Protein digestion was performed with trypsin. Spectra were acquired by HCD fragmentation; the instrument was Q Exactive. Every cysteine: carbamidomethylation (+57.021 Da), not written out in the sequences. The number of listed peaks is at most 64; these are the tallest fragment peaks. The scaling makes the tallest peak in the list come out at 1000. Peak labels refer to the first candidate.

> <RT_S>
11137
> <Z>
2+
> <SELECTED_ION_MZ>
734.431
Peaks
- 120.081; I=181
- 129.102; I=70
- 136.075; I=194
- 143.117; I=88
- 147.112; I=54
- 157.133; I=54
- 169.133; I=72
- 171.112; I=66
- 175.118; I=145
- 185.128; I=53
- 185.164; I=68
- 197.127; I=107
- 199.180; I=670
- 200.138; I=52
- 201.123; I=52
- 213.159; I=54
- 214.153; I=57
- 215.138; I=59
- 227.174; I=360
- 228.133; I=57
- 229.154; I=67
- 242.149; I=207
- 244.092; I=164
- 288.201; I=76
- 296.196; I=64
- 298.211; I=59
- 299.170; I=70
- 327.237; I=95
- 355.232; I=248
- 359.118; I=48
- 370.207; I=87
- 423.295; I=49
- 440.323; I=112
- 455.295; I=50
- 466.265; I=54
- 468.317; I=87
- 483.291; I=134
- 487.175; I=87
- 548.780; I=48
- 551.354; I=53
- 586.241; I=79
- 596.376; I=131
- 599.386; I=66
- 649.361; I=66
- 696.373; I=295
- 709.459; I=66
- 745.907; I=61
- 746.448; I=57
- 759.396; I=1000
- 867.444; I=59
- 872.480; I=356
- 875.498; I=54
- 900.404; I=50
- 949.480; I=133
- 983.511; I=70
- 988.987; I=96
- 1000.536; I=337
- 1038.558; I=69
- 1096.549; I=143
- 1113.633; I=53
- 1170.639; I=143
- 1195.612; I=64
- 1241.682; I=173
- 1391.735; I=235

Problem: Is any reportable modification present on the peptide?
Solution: Nope.

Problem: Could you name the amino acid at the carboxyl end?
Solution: R, that is, arginine.

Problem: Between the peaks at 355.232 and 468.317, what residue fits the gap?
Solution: The gap equals 113.085 and corresponds to leucine or isoleucine (L/I), which has a residue mass of 113.084.

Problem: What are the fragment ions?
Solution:
y1 +R: 175.118
y2 +L: 288.201
y7: 759.396
y8 +L: 872.480
y9 +Q: 1000.536
y10 +L: 1113.633
y11 +G: 1170.639
y12 +A: 1241.682
b2 +LL: 227.174
b3 +A: 298.211
b4 +G: 355.232
b5 +L: 468.317
b6 +Q: 596.376
b7 +L: 709.459
y9-17: 983.511
a2: 199.180
a4: 327.237
a5: 440.323
internal-GL-28: 143.117
internal-LA-28: 157.133
internal-GL: 171.112
internal-LA: 185.128
internal-LQ-28: 214.153
internal-LQ: 242.149
internal-GLQ: 299.170
internal-AGLQ: 370.207

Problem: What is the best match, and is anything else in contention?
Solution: LLAGLQLPTSGELR [near certain]
Probable co-eluting peptide: LIDQDQVPVVFGGWTSASRK/3 at m/z 735.06, with y1 147.112, y6 649.361, y9 949.480, y10 1096.549, y11 1195.612, y13 1391.735